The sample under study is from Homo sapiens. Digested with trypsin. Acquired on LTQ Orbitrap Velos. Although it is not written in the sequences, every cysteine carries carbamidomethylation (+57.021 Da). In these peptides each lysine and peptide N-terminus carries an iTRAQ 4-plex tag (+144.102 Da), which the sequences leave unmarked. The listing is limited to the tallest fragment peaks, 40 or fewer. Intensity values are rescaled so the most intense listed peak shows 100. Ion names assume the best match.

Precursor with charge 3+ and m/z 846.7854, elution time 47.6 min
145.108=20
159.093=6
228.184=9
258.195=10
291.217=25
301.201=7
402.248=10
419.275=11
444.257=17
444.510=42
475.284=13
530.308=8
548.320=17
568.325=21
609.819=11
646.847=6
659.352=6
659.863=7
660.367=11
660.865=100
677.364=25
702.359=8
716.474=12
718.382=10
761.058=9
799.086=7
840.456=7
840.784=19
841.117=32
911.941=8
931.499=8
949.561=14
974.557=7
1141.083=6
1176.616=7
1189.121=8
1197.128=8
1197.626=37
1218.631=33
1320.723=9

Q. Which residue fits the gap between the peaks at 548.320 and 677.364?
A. Gap: 129.044 | Match: glutamate (E) | Residue mass: 129.043

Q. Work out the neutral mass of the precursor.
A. From (m/z − 1.00728) × 3 we get 2537.334 Da.

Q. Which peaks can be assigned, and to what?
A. 159.093 imm(W), 258.195 b1, 291.217 y1, 402.248 y2-NH3, 419.275 y2, 475.284 y5^2+, 530.308 y3-H2O, 548.320 y3, 568.325 y6^2+, 609.819 b7^2+, 659.352 y4-H2O, 660.865 y8^2+, 677.364 y4, 702.359 b9^2+, 716.474 b3, 718.382 y9^2+, 761.058 y14^3+, 840.784 p-H2O^3+, 841.117 p-NH3^3+, 911.941 y12^2+, 931.499 b11^2+, 949.561 y5, 974.557 b5, 1141.083 y14^2+, 1218.631 b7, 1320.723 y8

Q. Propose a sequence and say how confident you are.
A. LWKEEEDGQWKEEQK
Chance of being right: 0.99
Alternative assignments: none in contention